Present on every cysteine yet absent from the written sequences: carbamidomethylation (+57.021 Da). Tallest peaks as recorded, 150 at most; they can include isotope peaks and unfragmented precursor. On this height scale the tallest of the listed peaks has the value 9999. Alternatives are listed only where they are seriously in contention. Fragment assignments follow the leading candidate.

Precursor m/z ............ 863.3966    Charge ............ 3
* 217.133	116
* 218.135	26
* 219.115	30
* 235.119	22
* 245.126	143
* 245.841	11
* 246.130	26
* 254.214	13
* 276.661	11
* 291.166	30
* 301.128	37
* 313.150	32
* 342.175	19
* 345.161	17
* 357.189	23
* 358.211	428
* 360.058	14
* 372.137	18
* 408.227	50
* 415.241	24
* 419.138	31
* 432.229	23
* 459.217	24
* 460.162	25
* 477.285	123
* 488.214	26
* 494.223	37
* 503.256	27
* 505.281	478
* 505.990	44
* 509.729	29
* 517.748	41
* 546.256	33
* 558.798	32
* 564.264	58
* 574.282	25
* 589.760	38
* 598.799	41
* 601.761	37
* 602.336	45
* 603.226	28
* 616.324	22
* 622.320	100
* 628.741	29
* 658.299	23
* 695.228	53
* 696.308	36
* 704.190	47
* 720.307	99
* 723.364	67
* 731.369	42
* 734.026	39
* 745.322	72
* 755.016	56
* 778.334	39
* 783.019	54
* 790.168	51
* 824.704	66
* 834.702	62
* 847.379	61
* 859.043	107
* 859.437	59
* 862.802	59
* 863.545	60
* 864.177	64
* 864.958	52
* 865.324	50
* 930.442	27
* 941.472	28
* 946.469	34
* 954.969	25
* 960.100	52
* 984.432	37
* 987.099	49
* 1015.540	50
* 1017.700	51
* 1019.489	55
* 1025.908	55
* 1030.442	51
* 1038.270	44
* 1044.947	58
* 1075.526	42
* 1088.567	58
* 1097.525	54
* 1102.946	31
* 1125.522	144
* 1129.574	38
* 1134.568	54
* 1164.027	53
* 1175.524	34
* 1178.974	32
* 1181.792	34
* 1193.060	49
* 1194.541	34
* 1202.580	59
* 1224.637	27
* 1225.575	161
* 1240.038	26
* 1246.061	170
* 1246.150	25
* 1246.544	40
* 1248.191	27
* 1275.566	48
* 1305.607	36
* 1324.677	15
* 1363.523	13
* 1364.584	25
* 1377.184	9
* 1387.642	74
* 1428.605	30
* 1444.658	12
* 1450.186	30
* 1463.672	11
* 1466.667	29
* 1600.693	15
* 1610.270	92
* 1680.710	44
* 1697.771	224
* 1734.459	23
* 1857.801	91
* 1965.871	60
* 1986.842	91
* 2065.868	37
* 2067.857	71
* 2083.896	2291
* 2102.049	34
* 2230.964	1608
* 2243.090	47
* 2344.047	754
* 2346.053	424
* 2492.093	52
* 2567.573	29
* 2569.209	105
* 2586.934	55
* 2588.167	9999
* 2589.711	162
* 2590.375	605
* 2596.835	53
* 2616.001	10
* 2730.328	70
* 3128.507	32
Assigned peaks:
m/z 291.166: y3
m/z 622.320: y6
m/z 723.364: y7
m/z 1364.584: y12
m/z 1463.672: y13
m/z 1697.771: y15
m/z 1857.801: y16
m/z 1986.842: y17
m/z 2083.896: y18
m/z 2230.964: y19
m/z 2344.047: y20
m/z 1246.061: y21++
m/z 245.126: b2
m/z 358.211: b3
m/z 505.281: b4
m/z 602.336: b5
m/z 731.369: b6
m/z 1125.522: b9
m/z 1387.642: b11
m/z 2065.868: y18-H2O
m/z 217.133: a2
m/z 477.285: a4
m/z 1097.525: a9
m/z 2588.167: p
m/z 313.150: int NTP
m/z 408.227: int FIF
m/z 720.307: int PECPHV
m/z 218.135: a2 M+1
m/z 246.130: b2 M+1
Best candidate: PFIFPECPHVYFCGNTPSFGSK
P(correct): 0.90
Other candidates: n/a
Mods: only the fixed ones
Chemical formula: C121H166N28O32S2
Precursor error: +0.6 ppm
Bonds covered: 13 of 21
Protein match: DNA polymerase delta subunit 2 (Pold2, O35654)
Species: Mus musculus
Measured neutral mass: 2587.168 Da
Order not shown by the fragments: P8-H9, F12-N15, P17-F19, G20-K22

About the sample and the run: In terms of species, the sample is from Mus musculus. Recorded for this sample: treatment: proximity-dependent biotinylation of Lima1 interactors; extract: anti-biotin antibody enrichment of biotinylated peptides. Digestion: trypsin. Acquired on timsTOF Pro. Note that fragments of known charge are reported as if singly charged.